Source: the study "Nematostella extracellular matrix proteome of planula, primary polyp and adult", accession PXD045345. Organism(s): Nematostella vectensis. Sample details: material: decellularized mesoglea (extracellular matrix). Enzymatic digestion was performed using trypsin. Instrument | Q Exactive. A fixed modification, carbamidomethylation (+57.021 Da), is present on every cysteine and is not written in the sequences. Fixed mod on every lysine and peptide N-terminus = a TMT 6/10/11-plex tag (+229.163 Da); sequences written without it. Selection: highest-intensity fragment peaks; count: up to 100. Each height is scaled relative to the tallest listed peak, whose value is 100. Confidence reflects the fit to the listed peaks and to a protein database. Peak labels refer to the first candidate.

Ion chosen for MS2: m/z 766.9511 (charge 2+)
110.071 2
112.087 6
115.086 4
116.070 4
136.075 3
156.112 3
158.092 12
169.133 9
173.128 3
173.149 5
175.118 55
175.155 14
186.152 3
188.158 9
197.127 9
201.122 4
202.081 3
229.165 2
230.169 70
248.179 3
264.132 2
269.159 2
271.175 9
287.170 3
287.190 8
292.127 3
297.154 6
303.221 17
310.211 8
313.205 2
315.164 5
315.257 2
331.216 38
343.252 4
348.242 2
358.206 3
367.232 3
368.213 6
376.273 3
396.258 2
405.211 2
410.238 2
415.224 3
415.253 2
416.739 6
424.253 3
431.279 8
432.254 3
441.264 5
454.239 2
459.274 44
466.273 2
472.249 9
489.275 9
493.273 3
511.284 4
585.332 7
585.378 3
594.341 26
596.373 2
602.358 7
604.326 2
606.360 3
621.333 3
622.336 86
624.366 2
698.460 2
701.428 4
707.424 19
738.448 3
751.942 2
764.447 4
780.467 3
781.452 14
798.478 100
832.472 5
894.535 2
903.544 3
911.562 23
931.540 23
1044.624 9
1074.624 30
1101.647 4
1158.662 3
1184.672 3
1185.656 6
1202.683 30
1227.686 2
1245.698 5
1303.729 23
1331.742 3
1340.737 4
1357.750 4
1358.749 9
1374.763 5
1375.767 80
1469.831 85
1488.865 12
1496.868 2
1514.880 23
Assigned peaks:
- imm. R-NH3, 112.09
- imm. Y, 136.08
- y1-NH3, 158.09
- PV-CO internal, 169.13
- SL-CO internal, 173.13
- y1, 175.12
- PV internal, 197.13
- SL internal, 201.12
- GGS internal, 202.08
- intact tag, 230.17
- QY-CO internal, 264.13
- y2-NH3, 271.18
- QY internal, 292.13
- a1, 303.22
- IPV internal, 310.21
- LGGS internal, 315.16
- b1, 331.22
- y3-NH3, 358.21
- PVLG internal, 367.23
- QYI internal, 405.21
- y4-NH3, 415.22
- PVLGG internal, 424.25
- a2, 431.28
- y4, 432.25
- b2-H2O, 441.26
- b2, 459.27
- y5-NH3, 472.25
- y5, 489.28
- PVLGGS internal, 511.28
- y6-NH3, 585.33
- a3, 594.34
- y6, 602.36
- b3-H2O, 604.33
- b3, 622.34
- y7, 701.43
- y8-H2O, 780.47
- y8-NH3, 781.45
- y8, 798.48
- b5, 832.47
- y9-NH3, 894.54
- a6, 903.54
- y9, 911.56
- b6, 931.54
- b7, 1044.62
- y10, 1074.62
- b8, 1101.65
- b9, 1158.66
- y11-H2O, 1184.67
- y11-NH3, 1185.66
- y11, 1202.68
- b10-H2O, 1227.69
- b10, 1245.70
ID: TQYIPVLGGSLR, 99%
Modified residues: only the fixed ones | Bonds covered: 11 of 11 | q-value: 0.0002 | From protein: Agmatine deiminase (NEMVEDRAFT_v1g201408, A7RSD4)